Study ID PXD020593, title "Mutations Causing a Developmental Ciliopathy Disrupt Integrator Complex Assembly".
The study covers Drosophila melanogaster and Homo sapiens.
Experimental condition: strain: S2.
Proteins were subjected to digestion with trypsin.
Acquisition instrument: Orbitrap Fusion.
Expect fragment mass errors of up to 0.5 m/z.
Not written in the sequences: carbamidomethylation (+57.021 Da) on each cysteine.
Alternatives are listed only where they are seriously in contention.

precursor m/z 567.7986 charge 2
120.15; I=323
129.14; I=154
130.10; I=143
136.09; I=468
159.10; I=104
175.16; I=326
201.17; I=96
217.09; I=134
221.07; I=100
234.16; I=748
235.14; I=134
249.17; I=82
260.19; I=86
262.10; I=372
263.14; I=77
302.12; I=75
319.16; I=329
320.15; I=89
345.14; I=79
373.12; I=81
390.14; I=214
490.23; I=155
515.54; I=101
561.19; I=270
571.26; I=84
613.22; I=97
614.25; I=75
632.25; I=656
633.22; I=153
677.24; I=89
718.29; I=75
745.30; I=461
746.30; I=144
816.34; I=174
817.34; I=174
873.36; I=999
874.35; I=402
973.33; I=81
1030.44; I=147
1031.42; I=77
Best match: NFGAIAASLDR - confident, 99%
Calculated mass: 1133.5829 Da
Mass error: -0.2 ppm
Share of listed intensity explained: 68%
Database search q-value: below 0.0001
Source protein: Smrter, isoform G (Smr, M9PGZ8)
Location: 1027-1037
Marked peaks: 120.15 -> immonium F, 175.16 -> y1, 234.16 -> a2, 262.10 -> b2, 302.12 -> b3-NH3, 319.16 -> b3, 373.12 -> b4-NH3 or y7 2+, 390.14 -> b4, 490.23 -> y4, 561.19 -> y5, 632.25 -> y6, 633.22 -> y6 13C, 745.30 -> y7, 746.30 -> y7 13C, 816.34 -> y8, 873.36 -> y9, 874.35 -> y9 13C